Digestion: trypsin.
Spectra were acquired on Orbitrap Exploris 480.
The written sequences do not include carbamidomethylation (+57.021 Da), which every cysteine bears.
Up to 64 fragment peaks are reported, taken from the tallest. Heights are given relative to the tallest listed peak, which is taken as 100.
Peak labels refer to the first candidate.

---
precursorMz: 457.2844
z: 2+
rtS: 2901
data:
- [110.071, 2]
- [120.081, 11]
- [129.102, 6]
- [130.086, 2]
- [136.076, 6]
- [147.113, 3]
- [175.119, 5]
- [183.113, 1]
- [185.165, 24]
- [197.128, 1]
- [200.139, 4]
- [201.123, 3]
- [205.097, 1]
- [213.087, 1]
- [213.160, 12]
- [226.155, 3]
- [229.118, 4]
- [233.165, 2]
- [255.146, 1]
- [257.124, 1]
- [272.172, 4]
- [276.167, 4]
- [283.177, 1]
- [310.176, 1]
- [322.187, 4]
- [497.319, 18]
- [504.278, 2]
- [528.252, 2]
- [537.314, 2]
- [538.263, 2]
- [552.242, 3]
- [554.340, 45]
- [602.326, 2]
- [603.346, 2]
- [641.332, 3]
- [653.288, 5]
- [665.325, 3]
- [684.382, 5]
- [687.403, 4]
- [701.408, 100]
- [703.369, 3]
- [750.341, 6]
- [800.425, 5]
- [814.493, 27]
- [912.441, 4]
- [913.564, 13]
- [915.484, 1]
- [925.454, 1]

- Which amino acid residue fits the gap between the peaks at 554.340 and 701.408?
  The step is 147.068; phenylalanine (F) has residue mass 147.068 and matches it.

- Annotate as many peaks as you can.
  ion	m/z
y1	175.119
y2	272.172
y4	497.319
y5	554.340
y6	701.408
y7	814.493
b2	213.160
y2-NH3	255.146
y5-NH3	537.314
y6-NH3	684.382
a2	185.165
p	913.564
internal FG	205.097
internal PK	226.155
internal GPK	283.177
imm F	120.081

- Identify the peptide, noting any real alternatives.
  * VLFGPKPR - firm, 99%

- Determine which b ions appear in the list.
  b2.

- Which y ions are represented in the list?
  y1, y2, y4, y5, y6 and y7.

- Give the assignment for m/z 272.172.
  The ion y2 gives the peak at m/z 272.172; it corresponds to the last 2 residues (PR), charge 1+.

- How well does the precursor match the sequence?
  From the calculated m/z, 457.2845, an error of -0.3 ppm follows.